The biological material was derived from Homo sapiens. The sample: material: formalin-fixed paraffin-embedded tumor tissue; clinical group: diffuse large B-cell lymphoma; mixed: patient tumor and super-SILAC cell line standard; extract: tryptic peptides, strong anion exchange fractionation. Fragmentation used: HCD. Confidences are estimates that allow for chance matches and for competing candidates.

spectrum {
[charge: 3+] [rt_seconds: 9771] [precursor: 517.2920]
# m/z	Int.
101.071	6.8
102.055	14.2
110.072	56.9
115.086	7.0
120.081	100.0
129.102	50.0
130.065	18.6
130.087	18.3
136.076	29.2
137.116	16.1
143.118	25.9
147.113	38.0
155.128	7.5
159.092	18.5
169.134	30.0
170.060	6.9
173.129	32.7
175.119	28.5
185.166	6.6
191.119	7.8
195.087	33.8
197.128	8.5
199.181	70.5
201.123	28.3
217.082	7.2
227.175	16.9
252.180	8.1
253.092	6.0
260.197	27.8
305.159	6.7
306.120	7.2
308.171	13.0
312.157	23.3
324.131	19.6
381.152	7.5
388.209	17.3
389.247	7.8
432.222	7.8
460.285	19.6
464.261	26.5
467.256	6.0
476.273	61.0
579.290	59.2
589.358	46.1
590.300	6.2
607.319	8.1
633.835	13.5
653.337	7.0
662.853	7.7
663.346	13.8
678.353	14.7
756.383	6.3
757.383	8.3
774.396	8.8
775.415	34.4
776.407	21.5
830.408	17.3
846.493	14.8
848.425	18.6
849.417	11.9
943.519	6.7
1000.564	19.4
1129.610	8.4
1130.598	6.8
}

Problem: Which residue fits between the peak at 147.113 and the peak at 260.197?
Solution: A residue mass of 113.084, that of leucine or isoleucine (L/I), matches the observed gap of 113.084.

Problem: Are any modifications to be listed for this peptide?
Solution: No modification to report.

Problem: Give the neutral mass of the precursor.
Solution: Multiplying (m/z − 1.00728) by 3 gives a neutral mass of 1548.854 Da.

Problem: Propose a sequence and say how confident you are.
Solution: LIGHEGPGSLLSELK [0.99]

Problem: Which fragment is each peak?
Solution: y1 (147.113), y2 (260.197), y4 (476.273), y5 (589.358), y8 (846.493), y10 (1000.564), y11 (1129.610), y12 2+ (633.835), b2 (227.175), b6 (607.319), b9 (848.425), y1-H2O (129.102), y1-NH3 (130.087), y13-H2O 2+ (653.337), b9-H2O (830.408), a2 (199.181), internal GHE-H2O (306.120), internal IGH (308.171), internal GHE (324.131), internal GHEG (381.152), imm(E) (102.055), imm(H) (110.072)